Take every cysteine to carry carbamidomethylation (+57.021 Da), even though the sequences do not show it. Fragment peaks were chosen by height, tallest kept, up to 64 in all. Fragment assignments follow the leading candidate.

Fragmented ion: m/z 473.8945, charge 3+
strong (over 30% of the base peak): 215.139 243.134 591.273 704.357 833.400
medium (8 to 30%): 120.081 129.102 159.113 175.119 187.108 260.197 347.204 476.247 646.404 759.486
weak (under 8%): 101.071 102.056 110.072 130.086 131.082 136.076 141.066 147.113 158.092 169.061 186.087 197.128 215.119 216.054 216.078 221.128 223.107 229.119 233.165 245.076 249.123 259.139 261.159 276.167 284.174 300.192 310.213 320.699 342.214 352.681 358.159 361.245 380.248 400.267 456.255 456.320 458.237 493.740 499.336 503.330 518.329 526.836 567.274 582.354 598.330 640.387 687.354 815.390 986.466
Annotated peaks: 101.071 is Imm-Q; 110.072 is Imm-H; 120.081 is Imm-F; 129.102 is y1-H2O; 130.086 is y1-NH3; 147.113 is y1; 158.092 is a2; 169.061 is b2-NH3; 186.087 is b2; 259.139 is a3; 284.174 is y2; 493.740 is y8++; 567.274 is y9++; 986.466 is y8
Sequence: ANTFSDQMQLHK
Assignment confidence: fairly high
Alternative assignments: n/a
Calculated monoisotopic mass: 1418.6612 Da
From protein: Small ribosomal subunit protein uS14c (rps14, D1J7A5)
Precursor neutral mass: 1418.662 Da
Order not fixed by the main ion series: A1-N2, S5-L10

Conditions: Source species: Ectocarpus siliculosus. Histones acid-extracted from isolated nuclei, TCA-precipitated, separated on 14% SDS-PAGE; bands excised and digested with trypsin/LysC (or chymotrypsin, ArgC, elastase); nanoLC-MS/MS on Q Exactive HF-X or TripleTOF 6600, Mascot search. Conditions of this sample: strain: Ec32; material: histones from isolated nuclei; extract: acid-extracted histones, SDS-PAGE gel band, protease digest. Peptides were produced with trypsin as the protease. Instrument: Q Exactive HF-X (fragmentation by HCD).